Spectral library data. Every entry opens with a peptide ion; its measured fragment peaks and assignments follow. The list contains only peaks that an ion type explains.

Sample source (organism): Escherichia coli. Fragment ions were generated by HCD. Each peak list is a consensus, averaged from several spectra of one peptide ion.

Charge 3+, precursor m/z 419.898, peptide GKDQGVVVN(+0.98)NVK
pic 129.1024 / 803 <y1-H2O>
pic 130.0864 / 270 <y1-NH3>
pic 147.1128 / 466 <y1>
pic 186.1236 / 179 <b2>
pic 246.1811 / 261 <y2>
pic 301.1512 / 151 <b3>
pic 360.2252 / 263 <y3>
pic 469.2037 / 184 <b5-NH3>
pic 475.2513 / 999 <y4>
pic 486.2300 / 214 <b5>
pic 568.2733 / 195 <b6-NH3>
pic 574.3199 / 936 <y5>
pic 585.2989 / 362 <b6>
pic 673.3882 / 410 <y6>
ID confidence: 90%
Runners-up: GKDQGVVVNN(+0.98)VK, 10%